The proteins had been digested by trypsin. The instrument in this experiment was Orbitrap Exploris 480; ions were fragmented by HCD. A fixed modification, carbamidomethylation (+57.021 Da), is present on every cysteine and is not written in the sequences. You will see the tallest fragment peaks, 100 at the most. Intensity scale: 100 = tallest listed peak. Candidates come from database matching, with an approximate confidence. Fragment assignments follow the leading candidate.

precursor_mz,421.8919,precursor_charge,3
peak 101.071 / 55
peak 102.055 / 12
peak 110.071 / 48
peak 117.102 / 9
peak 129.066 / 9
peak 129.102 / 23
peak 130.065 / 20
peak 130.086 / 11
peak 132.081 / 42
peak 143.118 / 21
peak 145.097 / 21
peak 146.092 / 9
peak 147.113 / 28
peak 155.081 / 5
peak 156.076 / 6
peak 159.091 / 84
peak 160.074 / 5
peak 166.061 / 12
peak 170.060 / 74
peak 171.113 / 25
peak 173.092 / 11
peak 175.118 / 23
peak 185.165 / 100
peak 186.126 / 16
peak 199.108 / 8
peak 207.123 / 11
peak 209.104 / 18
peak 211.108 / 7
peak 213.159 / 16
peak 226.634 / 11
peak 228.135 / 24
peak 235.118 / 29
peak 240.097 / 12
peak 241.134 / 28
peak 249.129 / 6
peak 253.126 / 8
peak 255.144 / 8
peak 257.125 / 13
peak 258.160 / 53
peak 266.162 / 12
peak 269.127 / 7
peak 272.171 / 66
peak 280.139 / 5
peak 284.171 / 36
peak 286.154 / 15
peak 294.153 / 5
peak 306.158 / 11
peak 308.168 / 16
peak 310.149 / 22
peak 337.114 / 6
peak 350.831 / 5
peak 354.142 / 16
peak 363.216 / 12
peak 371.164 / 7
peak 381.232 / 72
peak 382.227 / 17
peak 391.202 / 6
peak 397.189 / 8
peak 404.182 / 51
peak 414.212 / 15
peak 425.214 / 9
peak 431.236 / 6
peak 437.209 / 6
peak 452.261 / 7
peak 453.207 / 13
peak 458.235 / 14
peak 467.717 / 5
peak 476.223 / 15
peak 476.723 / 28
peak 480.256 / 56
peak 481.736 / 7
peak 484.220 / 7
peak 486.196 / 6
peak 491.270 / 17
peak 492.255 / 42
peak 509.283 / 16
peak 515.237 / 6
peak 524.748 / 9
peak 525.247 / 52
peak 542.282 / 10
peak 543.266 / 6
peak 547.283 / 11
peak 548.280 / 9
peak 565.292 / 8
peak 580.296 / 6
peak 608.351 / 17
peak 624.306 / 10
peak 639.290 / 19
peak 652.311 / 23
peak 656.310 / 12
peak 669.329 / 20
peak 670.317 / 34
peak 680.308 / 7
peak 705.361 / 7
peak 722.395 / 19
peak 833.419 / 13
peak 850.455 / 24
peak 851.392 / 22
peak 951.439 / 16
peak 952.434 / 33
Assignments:
* 147.113 = y1 +K
* 284.171 = y2 +H
* 381.232 = y3 +P
* 509.283 = y4 +Q
* 255.144 = y4(2+)
* 608.351 = y5 +V
* 722.395 = y6 +N
* 850.455 = y7 +Q
* 286.154 = b2 +WV
* 414.212 = b3 +Q
* 542.282 = b4 +Q
* 656.310 = b5 +N
* 129.102 = y1-H2O
* 130.086 = y1-NH3
* 266.162 = y2-H2O
* 363.216 = y3-H2O
* 491.270 = y4-H2O
* 492.255 = y4-NH3
* 705.361 = y6-NH3
* 833.419 = y7-NH3
* 397.189 = b3-NH3
* 525.247 = b4-NH3
* 639.290 = b5-NH3
* 258.160 = a2
* 101.071 = imm(Q)
* 110.071 = imm(H)
* 159.091 = imm(W)
What it could be:
  WVQQNVQPHK, probability 99%
Elemental formula: C57H86N18O15
Precursor mass error: +1.5 ppm
Explained intensity: 37%
Bonds covered: 8 of 9
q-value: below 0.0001
Order not shown by the fragments: W1-V2